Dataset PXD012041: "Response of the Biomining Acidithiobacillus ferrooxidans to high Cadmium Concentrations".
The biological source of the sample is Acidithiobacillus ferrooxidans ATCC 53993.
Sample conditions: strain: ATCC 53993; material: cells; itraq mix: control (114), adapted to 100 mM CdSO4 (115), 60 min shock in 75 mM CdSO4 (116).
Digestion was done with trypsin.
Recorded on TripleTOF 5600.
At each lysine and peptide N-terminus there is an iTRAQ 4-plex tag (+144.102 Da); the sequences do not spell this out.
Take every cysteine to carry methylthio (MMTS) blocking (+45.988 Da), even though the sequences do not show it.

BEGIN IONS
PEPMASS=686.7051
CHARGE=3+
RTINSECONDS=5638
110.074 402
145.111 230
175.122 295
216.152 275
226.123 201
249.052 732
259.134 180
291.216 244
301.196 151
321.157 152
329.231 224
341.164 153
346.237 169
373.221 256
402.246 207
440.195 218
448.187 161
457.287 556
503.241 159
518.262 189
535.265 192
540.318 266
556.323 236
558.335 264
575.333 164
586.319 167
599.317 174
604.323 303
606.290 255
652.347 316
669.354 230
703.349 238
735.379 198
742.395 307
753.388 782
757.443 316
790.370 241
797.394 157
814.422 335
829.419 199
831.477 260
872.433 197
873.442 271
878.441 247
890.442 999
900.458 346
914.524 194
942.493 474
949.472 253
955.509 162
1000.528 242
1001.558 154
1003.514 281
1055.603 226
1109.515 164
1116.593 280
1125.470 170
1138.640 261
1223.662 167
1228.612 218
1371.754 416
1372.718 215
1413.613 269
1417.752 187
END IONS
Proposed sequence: ALQTQAGQLLHTSNLYR, 99%
Modified residues: only the fixed ones; Chemical formula: C87[13C]3H148N27[15N]O27; Calculated mass: 2057.1140 Da; Mass error: -10.0 ppm; Cleavages seen: 10 of 16; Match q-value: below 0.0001; From protein: Acetylornithine aminotransferase (argD, A0A2W1K789); Residues: 52-68; Measured neutral mass: 2057.093 Da
Annotated peaks: 175.122 y(1) +R, 652.347 y(5), 753.388 y(6) +T, 890.442 y(7) +H, 1003.514 y(8) +L, 1372.718 y(12), 329.231 b(2) +AL, 457.287 b(3) +Q, 558.335 b(4) +T, 757.443 b(6) +QA, 1055.603 b(9) +GQL, 942.493 b(16)++, 321.157 y(2)-NH3, 735.379 y(6)-H2O, 872.433 y(7)-H2O, 742.395 y(13)-NH3++, 540.318 b(4)-H2O, 110.074 H immonium, 145.111 tag ion